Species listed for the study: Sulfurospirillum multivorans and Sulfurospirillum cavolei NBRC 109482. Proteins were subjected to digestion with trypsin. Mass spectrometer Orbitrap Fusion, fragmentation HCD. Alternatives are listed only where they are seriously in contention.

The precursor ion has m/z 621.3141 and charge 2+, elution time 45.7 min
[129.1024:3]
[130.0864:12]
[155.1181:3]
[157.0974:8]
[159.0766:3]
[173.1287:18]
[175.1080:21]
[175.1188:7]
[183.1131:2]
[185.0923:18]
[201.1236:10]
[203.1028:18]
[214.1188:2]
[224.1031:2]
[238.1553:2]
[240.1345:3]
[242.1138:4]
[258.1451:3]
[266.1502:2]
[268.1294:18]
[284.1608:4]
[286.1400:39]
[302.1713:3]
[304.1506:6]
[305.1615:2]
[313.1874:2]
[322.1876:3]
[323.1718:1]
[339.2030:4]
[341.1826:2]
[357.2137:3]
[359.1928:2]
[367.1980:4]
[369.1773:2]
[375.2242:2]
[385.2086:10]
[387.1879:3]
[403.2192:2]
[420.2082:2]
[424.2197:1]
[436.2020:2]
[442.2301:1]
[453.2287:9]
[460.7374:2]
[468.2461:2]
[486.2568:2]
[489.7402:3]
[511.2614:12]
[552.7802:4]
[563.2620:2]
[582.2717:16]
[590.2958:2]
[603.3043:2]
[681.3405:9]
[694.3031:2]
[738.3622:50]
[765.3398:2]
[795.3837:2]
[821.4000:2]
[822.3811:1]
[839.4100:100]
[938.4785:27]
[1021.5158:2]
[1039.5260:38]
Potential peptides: {"TTTVTGVEMFR": "99%"}
PTMs: none; Formula: C53H88N14O18S; Calculated mass: 1240.6122 Da; Precursor error: +1.2 ppm; Bonds covered: 9 of 10; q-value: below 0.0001; Species: Sulfurospirillum multivorans; Precursor neutral mass: 1240.614 Da; Order not shown by the fragments: none
Peak labels: 129.1024 internal GV-CO, 157.0974 internal GV, 159.0766 internal TG, 173.1287 internal TV-CO, 175.1080 a2, 175.1188 y1, 183.1131 internal TV-H2O, 185.0923 b2-H2O, 201.1236 internal TV, 203.1028 b2, 240.1345 internal VTG-H2O, 258.1451 internal VTG, 284.1608 internal TTV-H2O, 286.1400 b3-H2O, 302.1713 internal TTV, 304.1506 b3, 305.1615 y2-NH3, 322.1876 y2, 357.2137 internal VTGV, 359.1928 internal TVTG, 375.2242 a4, 385.2086 b4-H2O, 387.1879 internal TGVE, 403.2192 b4, 420.2082 y7^2+, 436.2020 y3-NH3, 453.2287 y3, 460.7374 y8-H2O^2+, 486.2568 b5-H2O, 511.2614 y9-H2O^2+, 582.2717 y4, 681.3405 y5, 738.3622 y6, 821.4000 y7-H2O, 822.3811 y7-NH3, 839.4100 y7, 938.4785 y8, 1021.5158 y9-H2O, 1039.5260 y9